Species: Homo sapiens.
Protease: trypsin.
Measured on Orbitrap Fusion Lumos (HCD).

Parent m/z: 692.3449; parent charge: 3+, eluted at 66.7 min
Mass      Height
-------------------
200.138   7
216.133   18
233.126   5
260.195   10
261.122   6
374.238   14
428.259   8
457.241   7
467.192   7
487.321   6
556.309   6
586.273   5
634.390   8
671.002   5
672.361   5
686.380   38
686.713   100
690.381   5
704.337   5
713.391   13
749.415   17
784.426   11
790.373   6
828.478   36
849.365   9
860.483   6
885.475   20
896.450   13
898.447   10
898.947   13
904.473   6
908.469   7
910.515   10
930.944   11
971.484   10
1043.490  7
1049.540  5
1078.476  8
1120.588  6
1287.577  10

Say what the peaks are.
260.20: y2
374.24: y3
487.32: y4
634.39: y5
749.42: y6
896.45: y7
1043.49: y8
586.27: y9++
216.13: b2
690.38: b6
904.47: b8
672.36: b6-H2O

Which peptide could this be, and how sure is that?
SKPYLTVDQM[Oxidation]M[Oxidation]DFINLK (confident, 99%)

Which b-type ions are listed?
b2, b6 and b8.

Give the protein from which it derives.
1-phosphatidylinositol 4,5-bisphosphate phosphodiesterase beta-1 (PLCB1, Q9NQ66), residues 236 to 252.

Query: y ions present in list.
y2, y3, y4, y5, y6, y7, y8 and y9.